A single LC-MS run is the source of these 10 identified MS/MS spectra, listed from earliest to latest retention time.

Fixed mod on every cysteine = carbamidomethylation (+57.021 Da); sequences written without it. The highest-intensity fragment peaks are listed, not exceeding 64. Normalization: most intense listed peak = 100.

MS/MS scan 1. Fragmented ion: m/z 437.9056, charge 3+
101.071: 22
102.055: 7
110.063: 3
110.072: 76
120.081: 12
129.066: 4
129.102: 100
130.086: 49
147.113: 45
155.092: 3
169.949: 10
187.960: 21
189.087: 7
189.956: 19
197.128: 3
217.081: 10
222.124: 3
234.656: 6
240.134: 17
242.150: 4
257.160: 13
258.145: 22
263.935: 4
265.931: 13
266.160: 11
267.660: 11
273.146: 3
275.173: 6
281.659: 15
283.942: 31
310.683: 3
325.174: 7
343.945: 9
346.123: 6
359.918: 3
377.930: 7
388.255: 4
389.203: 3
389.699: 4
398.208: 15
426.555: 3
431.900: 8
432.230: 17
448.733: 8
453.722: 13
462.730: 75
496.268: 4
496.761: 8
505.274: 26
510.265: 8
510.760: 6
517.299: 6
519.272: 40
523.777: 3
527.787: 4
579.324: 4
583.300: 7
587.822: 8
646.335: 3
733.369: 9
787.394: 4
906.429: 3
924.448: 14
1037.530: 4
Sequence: HKKGQSEEIQK (0.99)
Calculated monoisotopic mass: 1310.6943 Da | Precursor mass error: +0.5 ppm
Peaks accounted for: 129.102 = y1-H2O, 110.072 = imm. H, 462.730 = b8++, 130.086 = y1-NH3, 147.113 = y1, 519.272 = b9++, 101.071 = imm. Q, 258.145 = y2-NH3, 432.230 = p-NH3+++, 281.659 = b5-NH3++, 398.208 = b7++, 924.448 = b8, 453.722 = b8-H2O++, 257.160 = y2-H2O, 266.160 = b2, 217.081 = int. SE, 733.369 = y6, 431.900 = p-H2O+++, 510.265 = b9-H2O++, 587.822 = y10++, 583.300 = b10++, 102.055 = imm. E, 325.174 = b6-NH3++, 189.087 = int. SE-CO, 517.299 = y4, 510.760 = b9-NH3++, 346.123 = int. SEE, 275.173 = y2, 389.699 = b7-NH3++, 242.150 = int. IQ, 1037.530 = b9, 388.255 = y3, 389.203 = b7-H2O++, 523.777 = y9++, 906.429 = b8-H2O, 646.335 = y5

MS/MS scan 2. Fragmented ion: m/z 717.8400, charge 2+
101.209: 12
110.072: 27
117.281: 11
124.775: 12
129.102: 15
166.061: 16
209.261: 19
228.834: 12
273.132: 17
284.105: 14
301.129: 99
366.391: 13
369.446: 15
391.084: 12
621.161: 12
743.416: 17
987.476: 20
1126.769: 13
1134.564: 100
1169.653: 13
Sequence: YHFEDVGGVQGAR (0.90)
Calculated monoisotopic mass: 1433.6688 Da | Precursor mass error: -2.3 ppm
Peaks accounted for: 1134.564 = y11, 301.129 = b2, 110.072 = imm. H, 987.476 = y10, 743.416 = y8, 273.132 = a2

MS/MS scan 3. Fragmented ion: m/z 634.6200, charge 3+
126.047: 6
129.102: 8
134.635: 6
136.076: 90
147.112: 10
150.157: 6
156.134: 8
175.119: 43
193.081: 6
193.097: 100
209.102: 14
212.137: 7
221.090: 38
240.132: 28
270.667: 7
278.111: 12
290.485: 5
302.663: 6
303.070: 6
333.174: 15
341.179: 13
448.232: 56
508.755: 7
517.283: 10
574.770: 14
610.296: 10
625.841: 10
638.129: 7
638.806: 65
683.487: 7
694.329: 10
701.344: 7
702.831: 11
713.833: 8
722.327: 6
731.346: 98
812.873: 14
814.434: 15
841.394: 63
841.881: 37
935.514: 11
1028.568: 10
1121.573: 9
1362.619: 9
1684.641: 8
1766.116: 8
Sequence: GYGYGQGAGTLNMDRGER (0.90)
Calculated monoisotopic mass: 1900.8486 Da | Precursor mass error: -5.5 ppm
Peaks accounted for: 193.097 = a2, 731.346 = y14++, 136.076 = imm. Y, 638.806 = y12++, 841.394 = y16++, 175.119 = y1, 221.090 = b2, 812.873 = y15++, 574.770 = y10++, 278.111 = b3, 702.831 = y13++, 610.296 = y11++, 694.329 = y13-NH3++, 517.283 = y4, 722.327 = y14-H2O++

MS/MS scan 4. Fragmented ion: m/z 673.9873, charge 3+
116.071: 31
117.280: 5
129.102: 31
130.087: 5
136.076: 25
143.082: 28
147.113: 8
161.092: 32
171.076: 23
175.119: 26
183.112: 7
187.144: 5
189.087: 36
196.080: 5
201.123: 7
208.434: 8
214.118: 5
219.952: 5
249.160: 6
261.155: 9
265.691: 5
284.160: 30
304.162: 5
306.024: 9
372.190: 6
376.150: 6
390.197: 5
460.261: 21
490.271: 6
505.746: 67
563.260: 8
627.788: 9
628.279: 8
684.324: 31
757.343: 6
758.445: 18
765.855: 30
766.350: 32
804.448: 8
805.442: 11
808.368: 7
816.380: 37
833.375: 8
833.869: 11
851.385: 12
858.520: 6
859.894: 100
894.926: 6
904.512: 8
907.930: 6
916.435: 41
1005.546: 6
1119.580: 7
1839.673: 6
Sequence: STLSTYLEDCKFDRER (0.99)
Calculated monoisotopic mass: 2018.9368 Da | Precursor mass error: +1.6 ppm
Peaks accounted for: 859.894 = y13++, 505.746 = y7++, 916.435 = y14++, 816.380 = y12++, 189.087 = b2, 161.092 = a2, 766.350 = y11++ iso1, 684.324 = y10++, 284.160 = b3-H2O, 765.855 = y11++, 175.119 = y1, 136.076 = imm. Y, 171.076 = b2-H2O, 460.261 = y3, 851.385 = y13-NH3++, 563.260 = y8++, 201.123 = int. LS, 183.112 = int. LS-H2O, 907.930 = y14-NH3++, 757.343 = y11-NH3++, 304.162 = y2

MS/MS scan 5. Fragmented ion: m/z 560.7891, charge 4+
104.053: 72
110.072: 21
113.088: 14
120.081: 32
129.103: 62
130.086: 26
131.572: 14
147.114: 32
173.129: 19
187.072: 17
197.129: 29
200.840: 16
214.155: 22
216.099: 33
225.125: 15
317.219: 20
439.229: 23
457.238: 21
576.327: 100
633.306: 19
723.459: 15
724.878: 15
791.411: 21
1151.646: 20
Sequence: QISQMADDTVAELDRHLAVK (0.90)
Calculated monoisotopic mass: 2239.1267 Da | Precursor mass error: +0.3 ppm
Peaks accounted for: 576.327 = y10++, 104.053 = imm. M, 129.103 = y1-H2O, 216.099 = int. SQ, 147.114 = y1, 130.086 = y1-NH3, 439.229 = b4-H2O, 214.155 = a2, 791.411 = y14++, 457.238 = b4, 110.072 = imm. H, 317.219 = y3, 1151.646 = y10, 187.072 = int. AD, 225.125 = b2-NH3, 723.459 = y6

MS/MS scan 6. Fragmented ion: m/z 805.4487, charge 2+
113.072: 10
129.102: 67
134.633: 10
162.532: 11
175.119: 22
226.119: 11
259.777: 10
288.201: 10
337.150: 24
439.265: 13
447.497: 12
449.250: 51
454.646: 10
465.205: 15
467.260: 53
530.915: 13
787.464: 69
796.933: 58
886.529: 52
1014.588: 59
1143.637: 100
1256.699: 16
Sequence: (pyro)-QNKLEQVEKELLR (0.99)
Calculated monoisotopic mass: 1608.8835 Da | Precursor mass error: -0.4 ppm
Peaks accounted for: 1143.637 = y9, 787.464 = y6, 1014.588 = y8, 796.933 = p-NH3++, 467.260 = b4, 886.529 = y7, 449.250 = b4-H2O, 337.150 = b3-NH3, 175.119 = y1, 1256.699 = y10, 439.265 = a4, 288.201 = y2

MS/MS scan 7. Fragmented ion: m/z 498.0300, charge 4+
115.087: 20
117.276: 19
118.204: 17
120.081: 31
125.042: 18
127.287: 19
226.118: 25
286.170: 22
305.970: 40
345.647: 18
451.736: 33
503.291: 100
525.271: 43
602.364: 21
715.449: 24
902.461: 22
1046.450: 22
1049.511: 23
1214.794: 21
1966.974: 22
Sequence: FRHNIAYFPQIVSVAAR (0.90)
Calculated monoisotopic mass: 1988.0744 Da | Precursor mass error: +8.3 ppm
Peaks accounted for: 503.291 = y5, 525.271 = b8++, 451.736 = b7++, 120.081 = imm. F, 226.118 = int. PQ, 715.449 = y7, 286.170 = b2-H2O, 902.461 = b7, 602.364 = y6

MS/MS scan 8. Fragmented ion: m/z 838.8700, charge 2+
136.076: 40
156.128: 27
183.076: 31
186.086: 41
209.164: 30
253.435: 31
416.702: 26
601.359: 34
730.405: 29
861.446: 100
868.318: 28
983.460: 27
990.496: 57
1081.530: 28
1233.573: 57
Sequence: (ac)-SANEDQEMELEALR (0.90)
Calculated monoisotopic mass: 1675.7359 Da | Precursor mass error: -6.2 ppm
Peaks accounted for: 861.446 = y7, 1233.573 = y10, 990.496 = y8, 186.086 = int. AN, 601.359 = y5, 183.076 = b2-H2O, 730.405 = y6

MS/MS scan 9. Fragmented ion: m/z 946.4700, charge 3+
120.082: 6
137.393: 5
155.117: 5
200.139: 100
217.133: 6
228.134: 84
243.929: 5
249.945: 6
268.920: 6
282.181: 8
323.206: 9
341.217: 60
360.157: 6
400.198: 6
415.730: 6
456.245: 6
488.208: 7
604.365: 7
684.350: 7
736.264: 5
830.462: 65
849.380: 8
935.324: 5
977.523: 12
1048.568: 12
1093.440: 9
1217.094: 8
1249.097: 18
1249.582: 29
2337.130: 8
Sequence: NLIPFDQM(ox)TIEDLNEAFPETKLDK (0.90)
Calculated monoisotopic mass: 2836.3841 Da | Precursor mass error: +1.4 ppm
Peaks accounted for: 200.139 = a2, 228.134 = b2, 830.462 = y7, 341.217 = b3, 1249.097 = y21++, 977.523 = y8, 1048.568 = y9, 323.206 = b3-H2O, 1217.094 = y21-CH4SO++, 604.365 = y5, 684.350 = int. PETKLD, 360.157 = int. PFD, 120.082 = imm. F, 456.245 = int. PETK, 415.730 = y7++

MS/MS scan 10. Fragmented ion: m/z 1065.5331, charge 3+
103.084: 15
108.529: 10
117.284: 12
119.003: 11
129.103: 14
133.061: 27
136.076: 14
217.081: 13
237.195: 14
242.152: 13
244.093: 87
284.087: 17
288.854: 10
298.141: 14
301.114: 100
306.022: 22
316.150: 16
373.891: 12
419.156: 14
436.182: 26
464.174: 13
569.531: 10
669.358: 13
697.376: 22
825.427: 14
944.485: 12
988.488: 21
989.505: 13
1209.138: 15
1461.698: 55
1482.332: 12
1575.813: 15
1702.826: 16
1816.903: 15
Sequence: DQGYSEVILDTGTIQLSAMALYQSMGFKK (0.90)
Calculated monoisotopic mass: 3193.5675 Da | Precursor mass error: +3.1 ppm
Peaks accounted for: 301.114 = b3, 244.093 = b2, 1461.698 = y13, 436.182 = a4, 697.376 = y6, 988.488 = y8, 284.087 = b3-NH3, 316.150 = int. SEV, 136.076 = imm. Y, 825.427 = y7, 298.141 = int. SEV-H2O, 129.103 = y1-H2O, 217.081 = int. SE, 464.174 = b4

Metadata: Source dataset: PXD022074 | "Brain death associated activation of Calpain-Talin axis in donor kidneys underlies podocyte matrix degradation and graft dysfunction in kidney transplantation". In terms of species, the sample is from Homo sapiens. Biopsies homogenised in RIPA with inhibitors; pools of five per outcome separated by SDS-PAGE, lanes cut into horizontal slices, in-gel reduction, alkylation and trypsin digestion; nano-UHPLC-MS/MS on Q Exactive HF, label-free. Experimental condition: run type: fraction series; material: kidney cortex biopsy, pooled; fraction: gel slice 20. Proteolysis was carried out with trypsin. Instrument of acquisition: Q Exactive HF.